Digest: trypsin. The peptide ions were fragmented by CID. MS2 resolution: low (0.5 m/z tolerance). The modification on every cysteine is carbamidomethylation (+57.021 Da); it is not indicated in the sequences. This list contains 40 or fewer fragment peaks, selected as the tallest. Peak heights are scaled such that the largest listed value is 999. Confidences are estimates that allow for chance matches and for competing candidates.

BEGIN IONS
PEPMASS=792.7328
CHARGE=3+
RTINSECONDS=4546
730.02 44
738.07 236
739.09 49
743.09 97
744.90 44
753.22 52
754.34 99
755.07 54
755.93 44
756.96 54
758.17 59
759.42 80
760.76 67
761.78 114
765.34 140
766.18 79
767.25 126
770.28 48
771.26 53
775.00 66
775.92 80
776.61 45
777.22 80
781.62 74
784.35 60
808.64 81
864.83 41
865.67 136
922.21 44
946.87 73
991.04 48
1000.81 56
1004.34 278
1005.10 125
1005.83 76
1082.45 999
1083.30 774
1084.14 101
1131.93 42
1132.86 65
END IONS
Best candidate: LVGVDYLSAASYEHLSPSHLAF (90%)
Modifications: none; Chemical formula: C110H162N26O33; Matched intensity: 38%; Bonds covered: 6 of 21; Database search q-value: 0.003; Observed mass: 2375.177 Da; Peptide ends: one end was not made by the enzyme
Peak annotations: [(730.02, "y(13)^2"), (738.07, "b(21)^3"), (765.34, "y(14)^2"), (865.67, "y(16)^2"), (1004.34, "y(18)^2"), (1082.45, "y(20)^2")]